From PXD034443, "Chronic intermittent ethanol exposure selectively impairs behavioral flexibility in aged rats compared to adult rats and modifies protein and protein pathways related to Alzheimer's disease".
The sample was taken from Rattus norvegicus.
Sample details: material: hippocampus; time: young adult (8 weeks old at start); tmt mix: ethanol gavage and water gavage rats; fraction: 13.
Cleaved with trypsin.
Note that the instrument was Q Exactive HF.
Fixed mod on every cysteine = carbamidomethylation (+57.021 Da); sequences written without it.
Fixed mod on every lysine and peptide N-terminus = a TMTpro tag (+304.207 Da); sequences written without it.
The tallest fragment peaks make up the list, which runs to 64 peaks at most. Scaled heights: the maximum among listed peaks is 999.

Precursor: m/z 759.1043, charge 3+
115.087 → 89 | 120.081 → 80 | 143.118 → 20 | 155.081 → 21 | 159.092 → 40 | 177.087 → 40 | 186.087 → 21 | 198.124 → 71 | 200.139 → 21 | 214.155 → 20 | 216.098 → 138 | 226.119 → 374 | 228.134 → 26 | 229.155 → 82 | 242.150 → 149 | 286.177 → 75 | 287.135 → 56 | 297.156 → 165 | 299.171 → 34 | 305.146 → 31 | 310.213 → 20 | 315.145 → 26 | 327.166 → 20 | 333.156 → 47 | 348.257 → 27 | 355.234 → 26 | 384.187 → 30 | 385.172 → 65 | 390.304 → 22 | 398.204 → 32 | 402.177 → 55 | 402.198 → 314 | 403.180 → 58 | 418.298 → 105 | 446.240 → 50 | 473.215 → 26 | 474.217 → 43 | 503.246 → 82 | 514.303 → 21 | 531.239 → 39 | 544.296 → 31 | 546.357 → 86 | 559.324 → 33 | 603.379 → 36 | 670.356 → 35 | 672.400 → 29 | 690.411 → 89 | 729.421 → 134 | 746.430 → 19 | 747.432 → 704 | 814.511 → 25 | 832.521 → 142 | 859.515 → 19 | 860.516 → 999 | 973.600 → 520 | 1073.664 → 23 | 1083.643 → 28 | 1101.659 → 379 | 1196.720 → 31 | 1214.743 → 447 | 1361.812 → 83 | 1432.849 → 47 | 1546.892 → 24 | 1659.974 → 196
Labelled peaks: 177.09 -> y_2 | 305.15 -> y_3 | 402.20 -> y_4 | 503.25 -> y_5 | 729.42 -> y_7 | 418.30 -> b_1 | 546.36 -> b_2 | 603.38 -> b_3 | 690.41 -> b_4 | 747.43 -> b_5 | 860.52 -> b_6 | 973.60 -> b_7 | 1101.66 -> b_8 | 1214.74 -> b_9 | 1361.81 -> b_10 | 1432.85 -> b_11 | 1546.89 -> b_12 | 1659.97 -> b_13 | 287.14 -> y_3-H2O | 384.19 -> y_4-H2O | 385.17 -> y_4-NH3 | 672.40 -> b_4-H2O | 1083.64 -> b_8-H2O | 390.30 -> a_1 | 832.52 -> a_6 | 1073.66 -> a_8 | 186.09 -> int. QG | 198.12 -> int. PQ-CO | 200.14 -> int. NL-CO | 214.16 -> int. LQ-CO | 226.12 -> int. PQ | 228.13 -> int. NL | 242.15 -> int. LQ | 297.16 -> int. PQA | 299.17 -> int. ANL | 327.17 -> int. TPQ | 333.16 -> int. FAN | 355.23 -> int. ILQ | 398.20 -> int. TPQA | 446.24 -> int. LFAN | 120.08 -> imm. F
Matches:
* IQGSGILQLFANLLTPQAS | 0.99
PTMs: only the fixed ones; Chemical formula: C97[13C]7H172N24[15N]2O30; Theoretical neutral mass: 2274.2908 Da; Mass error: +0.1 ppm; Explained intensity: 86%; From protein: Rap1 GTPase-GDP dissociation stimulator 1 (Rap1gds1, A0A0G2K1D2); Residues: 45-63; Species: Rattus norvegicus; Neutral mass: 2274.291 Da; Cleavage: one end was not made by the enzyme; Stretches of unproven order: A18-S19